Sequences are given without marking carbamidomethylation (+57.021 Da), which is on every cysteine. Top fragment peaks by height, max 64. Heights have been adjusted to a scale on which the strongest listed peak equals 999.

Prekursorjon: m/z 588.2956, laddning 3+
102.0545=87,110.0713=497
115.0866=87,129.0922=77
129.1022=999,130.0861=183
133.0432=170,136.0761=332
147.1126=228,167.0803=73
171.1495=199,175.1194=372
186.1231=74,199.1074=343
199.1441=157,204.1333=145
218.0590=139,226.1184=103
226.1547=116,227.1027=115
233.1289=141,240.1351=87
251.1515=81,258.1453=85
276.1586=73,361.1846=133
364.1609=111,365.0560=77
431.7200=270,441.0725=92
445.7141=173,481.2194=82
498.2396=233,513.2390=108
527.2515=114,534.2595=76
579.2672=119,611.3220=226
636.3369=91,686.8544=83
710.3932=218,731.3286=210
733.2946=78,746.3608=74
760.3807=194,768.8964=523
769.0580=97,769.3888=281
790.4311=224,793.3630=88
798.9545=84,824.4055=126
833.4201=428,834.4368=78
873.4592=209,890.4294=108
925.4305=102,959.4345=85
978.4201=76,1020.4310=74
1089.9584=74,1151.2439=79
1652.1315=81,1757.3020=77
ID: PEGGARQGHYVIHGER, probability 0.99
Modifications: none | Calculated mass: 1761.8659 Da | Intensity explained: 43% | Order taken from the database: G3-H9, G14-E15
Assigned peaks: {"102.0545": "immonium E", "110.0713": "immonium H", "136.0761": "immonium Y", "175.1194": "y1", "199.1074": "a2", "227.1027": "b2", "251.1515": "internal IH", "361.1846": "y3", "445.7141": "b9 2+", "481.2194": "y4-NH3", "498.2396": "y4", "527.2515": "b10 2+", "611.3220": "y5", "710.3932": "y6", "760.3807": "y14-NH3 2+", "768.8964": "y14 2+", "824.4055": "y15-H2O 2+", "833.4201": "y15 2+", "873.4592": "y7", "890.4294": "b9"}

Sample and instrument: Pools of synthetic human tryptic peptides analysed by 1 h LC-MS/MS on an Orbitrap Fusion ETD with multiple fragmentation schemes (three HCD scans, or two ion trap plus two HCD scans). Fragmentation method: HCD. These are synthetic peptides, not a digest.